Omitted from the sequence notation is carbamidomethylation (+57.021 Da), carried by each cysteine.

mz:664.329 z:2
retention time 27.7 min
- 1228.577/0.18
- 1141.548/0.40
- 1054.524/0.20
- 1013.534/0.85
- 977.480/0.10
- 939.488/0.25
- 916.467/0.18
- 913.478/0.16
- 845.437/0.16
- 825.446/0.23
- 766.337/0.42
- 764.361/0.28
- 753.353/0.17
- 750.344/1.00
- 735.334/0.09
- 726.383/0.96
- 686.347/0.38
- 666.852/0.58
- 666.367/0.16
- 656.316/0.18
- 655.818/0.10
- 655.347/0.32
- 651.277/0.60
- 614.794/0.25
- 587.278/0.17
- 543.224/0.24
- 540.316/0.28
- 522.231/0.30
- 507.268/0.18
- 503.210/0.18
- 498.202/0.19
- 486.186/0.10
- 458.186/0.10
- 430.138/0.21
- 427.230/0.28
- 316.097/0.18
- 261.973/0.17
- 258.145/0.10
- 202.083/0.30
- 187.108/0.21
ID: VSSDNVADLHE(+14.02)K, medium, 70% / other, very low, 30%
Peak labels:
726.383  y6+
1141.548  y10+
655.347  y5+
540.316  y4+
427.230  y3+
614.794  y11++
939.488  y8+
825.446  y7+
187.108  b2+
1054.524  y9+
1228.577  y11+
503.210  b5+
655.818  prec-NH3++
486.186  b5-NH3+

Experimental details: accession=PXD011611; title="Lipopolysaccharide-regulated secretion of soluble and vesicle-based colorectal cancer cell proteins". Species sampled: Homo sapiens. The sample: health: colorectal cancer. enzyme=trypsin. Tandem mass spectra were obtained on Q Exactive by means of HCD fragmentation.